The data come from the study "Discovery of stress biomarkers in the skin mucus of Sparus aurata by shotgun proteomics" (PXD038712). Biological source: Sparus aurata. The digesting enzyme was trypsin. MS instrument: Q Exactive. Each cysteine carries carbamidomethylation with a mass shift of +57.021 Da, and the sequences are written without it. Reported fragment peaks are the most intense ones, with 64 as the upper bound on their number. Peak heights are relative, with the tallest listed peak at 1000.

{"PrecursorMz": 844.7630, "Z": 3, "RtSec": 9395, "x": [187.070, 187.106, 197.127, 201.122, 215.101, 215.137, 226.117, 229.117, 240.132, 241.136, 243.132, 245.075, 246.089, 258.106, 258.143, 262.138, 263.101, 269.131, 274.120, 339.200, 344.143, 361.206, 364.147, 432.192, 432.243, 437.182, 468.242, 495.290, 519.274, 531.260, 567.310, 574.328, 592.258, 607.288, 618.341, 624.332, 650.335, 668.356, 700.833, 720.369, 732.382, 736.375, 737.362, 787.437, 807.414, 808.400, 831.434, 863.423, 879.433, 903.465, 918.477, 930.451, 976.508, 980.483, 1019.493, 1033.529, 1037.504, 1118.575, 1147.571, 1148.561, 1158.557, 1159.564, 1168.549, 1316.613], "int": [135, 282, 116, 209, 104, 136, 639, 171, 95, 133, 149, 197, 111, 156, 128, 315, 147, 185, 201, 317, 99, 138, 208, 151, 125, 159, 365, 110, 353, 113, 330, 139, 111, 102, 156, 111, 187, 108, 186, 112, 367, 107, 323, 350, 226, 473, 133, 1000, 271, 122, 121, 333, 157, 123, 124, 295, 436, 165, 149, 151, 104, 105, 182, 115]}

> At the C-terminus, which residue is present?
K, that is, lysine.

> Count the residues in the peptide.
A total of 24 residues.

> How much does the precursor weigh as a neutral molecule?
Neutral mass: 2531.267 Da; formula: (m/z − 1.00728) × 3.

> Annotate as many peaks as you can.
262.14 = y_2+ +DK | 361.21 = y_3+ +V | 432.24 = y_4+ +A | 519.27 = y_5+ +S | 618.34 = y_6+ +V | 732.38 = y_7+ +N | 863.42 = y_8+ +M | 976.51 = y_9+ +I | 1033.53 = y_10+ +G | 1147.57 = y_11+ +N | 1019.49 = y_19++ | 495.29 = b_5+ | 624.33 = b_6+ +E | 1316.61 = y_13-NH3+ | 807.41 = b_8-NH3+ | 240.13 = int VSA-H2O | 258.14 = int VSA | 339.20 = int PQI | 344.14 = int DID | 364.15 = int TFD | 468.24 = int PQIE | 567.31 = int PQIEV | 668.36 = int PQIEVT

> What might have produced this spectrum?
* GVPQIEVTFDIDANGIMNVSAVDK | 0.99

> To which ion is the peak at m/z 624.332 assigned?
m/z 624.332 is due to b_6+, that is, the first 6 residues (GVPQIE), charge 1+.

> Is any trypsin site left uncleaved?
Count: 0.

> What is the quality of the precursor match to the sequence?
The mass error is +3.7 ppm, as the calculated m/z is 844.7599.

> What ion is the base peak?
m/z 863.423 is labelled y_8+, which refers to the last 8 residues (MNVSAVDK), charge 1+.